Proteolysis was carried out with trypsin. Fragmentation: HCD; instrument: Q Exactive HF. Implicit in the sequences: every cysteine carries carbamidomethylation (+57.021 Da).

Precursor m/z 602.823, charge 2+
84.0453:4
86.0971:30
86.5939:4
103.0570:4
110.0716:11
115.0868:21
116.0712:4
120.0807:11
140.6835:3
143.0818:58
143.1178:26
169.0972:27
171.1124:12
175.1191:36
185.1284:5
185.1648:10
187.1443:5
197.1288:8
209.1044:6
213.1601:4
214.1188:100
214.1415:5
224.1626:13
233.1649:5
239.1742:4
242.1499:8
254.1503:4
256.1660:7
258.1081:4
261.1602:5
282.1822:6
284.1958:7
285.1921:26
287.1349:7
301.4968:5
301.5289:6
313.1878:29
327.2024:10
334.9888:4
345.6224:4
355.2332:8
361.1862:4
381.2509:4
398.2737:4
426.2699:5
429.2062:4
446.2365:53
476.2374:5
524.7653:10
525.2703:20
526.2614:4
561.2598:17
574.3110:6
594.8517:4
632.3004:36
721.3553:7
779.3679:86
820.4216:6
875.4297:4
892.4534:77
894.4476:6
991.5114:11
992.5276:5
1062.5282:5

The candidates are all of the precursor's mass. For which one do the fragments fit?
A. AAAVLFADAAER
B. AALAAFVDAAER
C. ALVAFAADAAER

It's A: AAAVLFADAAER. Totals of matched b and y ions: 10 for A, 6 for B and 7 for C.

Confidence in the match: 99%
Annotation:
| m/z | ion |
|---|---|
| 84.0453 | E-H2O immonium |
| 86.0971 | L/I immonium |
| 115.0868 | a2+ |
| 120.0807 | F immonium |
| 143.0818 | b2+ |
| 143.1178 | int(AV-CO) |
| 171.1124 | int(AV) |
| 175.1191 | y1+ |
| 185.1648 | int(VL-CO) |
| 213.1601 | int(VL) |
| 214.1188 | b3+ |
| 233.1649 | int(LF-CO) |
| 242.1499 | int(AAV) |
| 258.1081 | int(ADA) |
| 261.1602 | int(LF) |
| 284.1958 | int(AVL) |
| 285.1921 | a4+ |
| 287.1349 | y2-NH3+ |
| 313.1878 | b4+ |
| 355.2332 | int(AAVL) |
| 398.2737 | a5+ |
| 426.2699 | b5+ |
| 429.2062 | y4-NH3+ |
| 446.2365 | y4+ |
| 561.2598 | y5+ |
| 632.3004 | y6+ |
| 779.3679 | y7+ |
| 875.4297 | y8-NH3+ |
| 892.4534 | y8+ |